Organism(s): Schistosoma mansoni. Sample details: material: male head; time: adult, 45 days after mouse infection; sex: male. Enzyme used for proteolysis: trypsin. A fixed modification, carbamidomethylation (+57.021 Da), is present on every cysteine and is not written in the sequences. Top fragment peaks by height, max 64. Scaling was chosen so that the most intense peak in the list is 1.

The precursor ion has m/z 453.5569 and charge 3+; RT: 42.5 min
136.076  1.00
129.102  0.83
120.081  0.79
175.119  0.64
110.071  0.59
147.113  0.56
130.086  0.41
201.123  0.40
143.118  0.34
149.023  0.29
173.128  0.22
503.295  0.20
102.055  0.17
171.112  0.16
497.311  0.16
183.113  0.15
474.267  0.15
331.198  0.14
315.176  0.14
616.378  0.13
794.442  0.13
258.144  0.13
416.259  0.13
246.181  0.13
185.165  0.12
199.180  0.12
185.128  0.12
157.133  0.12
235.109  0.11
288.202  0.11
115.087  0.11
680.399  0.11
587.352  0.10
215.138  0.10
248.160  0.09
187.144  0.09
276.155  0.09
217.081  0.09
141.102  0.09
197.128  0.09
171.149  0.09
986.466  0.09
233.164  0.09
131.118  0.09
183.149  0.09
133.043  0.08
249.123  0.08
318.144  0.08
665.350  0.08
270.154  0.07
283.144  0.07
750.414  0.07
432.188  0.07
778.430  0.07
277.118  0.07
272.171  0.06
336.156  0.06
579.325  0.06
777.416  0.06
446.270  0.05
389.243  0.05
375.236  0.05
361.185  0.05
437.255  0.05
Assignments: {"147.113": "y1 +K", "248.160": "y2 +T", "986.466": "y8", "129.102": "y1-H2O", "130.086": "y1-NH3", "110.071": "H immonium", "133.043": "C(cam) immonium"}
Possible identities:
#1 LQMHDNLCVTK | 0.75
#2 TIITNNYMMEK selected as M+1 | 0.10
Another sequence also explains some of the peaks.